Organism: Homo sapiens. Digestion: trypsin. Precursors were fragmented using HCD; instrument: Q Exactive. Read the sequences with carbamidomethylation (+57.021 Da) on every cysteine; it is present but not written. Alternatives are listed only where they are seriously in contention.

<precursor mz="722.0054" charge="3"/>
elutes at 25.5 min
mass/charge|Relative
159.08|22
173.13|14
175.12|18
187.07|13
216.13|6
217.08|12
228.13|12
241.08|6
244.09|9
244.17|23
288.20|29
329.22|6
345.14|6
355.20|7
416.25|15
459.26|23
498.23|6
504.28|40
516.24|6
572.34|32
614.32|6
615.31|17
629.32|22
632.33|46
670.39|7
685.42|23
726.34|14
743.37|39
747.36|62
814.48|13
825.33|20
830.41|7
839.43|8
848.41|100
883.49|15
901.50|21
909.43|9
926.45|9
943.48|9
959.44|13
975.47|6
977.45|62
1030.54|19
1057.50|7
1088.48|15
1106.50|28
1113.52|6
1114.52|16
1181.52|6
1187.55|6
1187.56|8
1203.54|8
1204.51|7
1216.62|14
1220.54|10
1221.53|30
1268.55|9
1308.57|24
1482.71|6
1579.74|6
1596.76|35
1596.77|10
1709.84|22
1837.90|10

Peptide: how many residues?
Residue count: 19.

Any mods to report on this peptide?
Modified: yes (deamidation on N10).

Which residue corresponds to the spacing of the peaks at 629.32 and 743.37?
The peaks are 114.05 apart, matching asparagine (N) with residue mass 114.04.

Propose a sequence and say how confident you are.
DASKNLNLSN(deam)EETDQSEIR
ID confidence: firm

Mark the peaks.
ion	m/z
a2	159.08
y1	175.12
b2	187.07
int SK	216.13
int TD	217.08
int NL	228.13
int DQ	244.09
y2	288.20
int TDQ	345.14
b5-18	498.23
y4	504.28
b5	516.24
y5-18	614.32
y5-17	615.31
b6	629.32
y5	632.33
b7-17	726.34
b7	743.37
y6	747.36
y7-18	830.41
b8-17	839.43
y7	848.41
b9-17	926.45
b9	943.48
y8-18	959.44
y8	977.45
y9-18	1088.48
y9	1106.50
b11	1187.55
y10	1221.53